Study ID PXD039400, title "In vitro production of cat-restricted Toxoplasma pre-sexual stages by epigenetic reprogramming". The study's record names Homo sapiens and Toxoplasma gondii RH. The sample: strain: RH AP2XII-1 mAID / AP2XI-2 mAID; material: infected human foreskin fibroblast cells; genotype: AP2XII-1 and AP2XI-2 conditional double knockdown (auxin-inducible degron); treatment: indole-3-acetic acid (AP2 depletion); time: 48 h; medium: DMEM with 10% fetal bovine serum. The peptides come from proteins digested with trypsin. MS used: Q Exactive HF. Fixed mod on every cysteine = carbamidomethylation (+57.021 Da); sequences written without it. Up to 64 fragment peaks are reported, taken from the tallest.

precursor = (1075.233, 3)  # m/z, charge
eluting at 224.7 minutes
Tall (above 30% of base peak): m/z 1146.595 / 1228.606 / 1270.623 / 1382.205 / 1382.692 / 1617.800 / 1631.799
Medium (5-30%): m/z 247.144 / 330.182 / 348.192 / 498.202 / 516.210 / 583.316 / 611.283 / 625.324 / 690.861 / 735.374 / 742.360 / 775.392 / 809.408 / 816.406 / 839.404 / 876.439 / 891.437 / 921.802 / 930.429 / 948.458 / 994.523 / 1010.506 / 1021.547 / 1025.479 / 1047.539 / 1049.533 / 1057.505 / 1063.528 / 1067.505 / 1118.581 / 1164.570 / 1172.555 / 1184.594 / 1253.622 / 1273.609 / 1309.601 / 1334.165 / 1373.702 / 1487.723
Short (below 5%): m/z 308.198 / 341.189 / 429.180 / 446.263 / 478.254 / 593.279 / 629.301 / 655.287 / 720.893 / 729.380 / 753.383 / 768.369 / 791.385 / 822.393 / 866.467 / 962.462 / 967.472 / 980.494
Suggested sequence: VFTLPPLPYAHDALAPHISSETLQFHHGK
P(correct): 0.90
Not ruled out: none found
PTMs: none
Matched intensity: 29%
Backbone bonds with an ion: 11 of 28
From protein: Superoxide dismutase (BN1205_101410, A0A0F7V5R2)
Residues: 2-30
Species: Toxoplasma gondii
Neutral mass: 3222.677 Da
Residues the ladder does not order: V1-F2, P5-L7, P8-A15, P16-I18, S19-T22, H27-K29
Fragment matches: 247.14 (b2) | 308.20 (int(LPP)) | 330.18 (b3-H2O) | 341.19 (y3) | 348.19 (b3) | 478.25 (y4) | 625.32 (y5) | 655.29 (int(PYAHDA)) | 753.38 (y6) | 809.41 (y14++) | 866.47 (y7) | 1228.61 (y22++) | 1270.62 (y11) | 1373.70 (b25++) | 1382.21 (y25++) | 1617.80 (y14)